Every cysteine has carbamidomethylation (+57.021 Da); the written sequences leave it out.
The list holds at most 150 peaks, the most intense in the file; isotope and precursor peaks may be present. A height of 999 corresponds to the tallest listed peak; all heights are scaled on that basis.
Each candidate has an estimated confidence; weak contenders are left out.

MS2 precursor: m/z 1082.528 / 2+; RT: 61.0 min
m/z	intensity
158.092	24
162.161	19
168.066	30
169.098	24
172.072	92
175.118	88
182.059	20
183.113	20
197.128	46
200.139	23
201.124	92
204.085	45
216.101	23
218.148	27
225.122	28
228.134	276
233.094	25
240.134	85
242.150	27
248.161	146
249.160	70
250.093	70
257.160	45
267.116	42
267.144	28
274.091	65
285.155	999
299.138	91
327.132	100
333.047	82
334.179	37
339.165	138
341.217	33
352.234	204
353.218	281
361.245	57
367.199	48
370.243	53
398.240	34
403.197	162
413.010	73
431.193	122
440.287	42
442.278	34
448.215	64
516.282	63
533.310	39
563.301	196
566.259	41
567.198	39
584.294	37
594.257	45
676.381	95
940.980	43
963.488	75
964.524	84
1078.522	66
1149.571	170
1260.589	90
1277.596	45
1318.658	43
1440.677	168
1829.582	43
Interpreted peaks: 285.155 b3, 228.134 b2, 563.301 y5, 1149.571 y11, 1440.677 y13, 248.161 y2, 327.132 int. YY, 676.381 y6, 172.072 int. NG, 201.124 int. LS, 299.138 int. YY-28, 1260.589 y12-17, 963.488 y9, 1078.522 y10, 448.215 int. NGIY, 361.245 y3, 370.243 a4, 257.160 a3, 1277.596 y12, 398.240 b4, 267.144 b3-18, 200.139 a2, 183.113 int. LS-18
Interpretation: INGIYYYQADESALSDITK
Confidence: confident
Modified residues: none; Chemical formula: C97H146N22O34; Explained intensity: 55%; Observed mass: 2163.041 Da; Residues the ladder does not order: I1-N2, E11-A13, S15-D16, T18-K19

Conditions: Experimental condition: organism: Bacillus sp. The proteins underwent trypsin digestion.